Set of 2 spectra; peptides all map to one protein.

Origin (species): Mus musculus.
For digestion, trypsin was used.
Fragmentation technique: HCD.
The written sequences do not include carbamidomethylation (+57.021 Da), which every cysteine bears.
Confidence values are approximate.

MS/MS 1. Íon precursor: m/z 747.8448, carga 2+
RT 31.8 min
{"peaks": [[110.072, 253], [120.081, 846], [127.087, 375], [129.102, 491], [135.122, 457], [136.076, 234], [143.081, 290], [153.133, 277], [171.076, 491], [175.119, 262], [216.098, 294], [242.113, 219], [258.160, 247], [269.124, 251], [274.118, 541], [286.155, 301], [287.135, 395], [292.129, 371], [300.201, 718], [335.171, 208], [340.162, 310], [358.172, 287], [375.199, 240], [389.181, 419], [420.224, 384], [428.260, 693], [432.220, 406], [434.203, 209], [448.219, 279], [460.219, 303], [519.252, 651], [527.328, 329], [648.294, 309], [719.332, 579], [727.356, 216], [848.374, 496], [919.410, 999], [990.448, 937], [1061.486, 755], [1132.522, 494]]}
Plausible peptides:
1. FSGAAAAAEAESGGGGGK (0.99)
Explained peaks:
- immonium F, 120.081
- y1-H2O, 129.102
- internal AA, 143.081
- internal SGA, 216.098
- b3-H2O, 274.118
- internal SGAA, 287.135
- b3, 292.129
- y5-NH3, 358.172
- y5, 375.199
- y6, 432.220
- b5, 434.203
- y7, 519.252
- y8, 648.294
- y9, 719.332
- y10, 848.374
- y11, 919.410
- y12, 990.448
- y13, 1061.486
- y14, 1132.522

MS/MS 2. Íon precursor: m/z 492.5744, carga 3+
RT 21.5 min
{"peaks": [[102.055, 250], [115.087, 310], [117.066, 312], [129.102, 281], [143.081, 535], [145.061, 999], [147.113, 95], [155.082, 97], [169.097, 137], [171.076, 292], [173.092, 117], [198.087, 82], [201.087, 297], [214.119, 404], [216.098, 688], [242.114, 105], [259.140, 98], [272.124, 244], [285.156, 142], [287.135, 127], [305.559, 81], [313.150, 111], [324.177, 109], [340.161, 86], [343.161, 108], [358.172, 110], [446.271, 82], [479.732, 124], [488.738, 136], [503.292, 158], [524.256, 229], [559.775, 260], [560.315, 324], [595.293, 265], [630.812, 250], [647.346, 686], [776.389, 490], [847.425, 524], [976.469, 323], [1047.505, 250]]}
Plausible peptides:
1. SGAAAAAEAESGGGGGKK (0.99)
Explained peaks:
- immonium E, 102.055
- internal AA-CO, 115.087
- a2, 117.066
- y1-H2O, 129.102
- internal AA, 143.081
- b2, 145.061
- y1, 147.113
- internal AE-CO, 173.092
- b3-H2O, 198.087
- internal AE, 201.087
- internal AAA, 214.119
- b3, 216.098
- a4, 259.140
- internal AAE, 272.124
- internal AAAA, 285.156
- b4, 287.135
- y8++, 324.177
- b5-H2O, 340.161
- internal AAAE, 343.161
- b5, 358.172
- y5, 446.271
- y11-H2O++, 479.732
- y11++, 488.738
- y6, 503.292
- y12++, 524.256
- y13++, 559.775
- y7, 560.315
- y14++, 595.293
- y15++, 630.812
- y8, 647.346
- y9, 776.389
- y10, 847.425
- y11, 976.469
- y12, 1047.505

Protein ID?
Myosin-1 (Myh1, Q5SX40).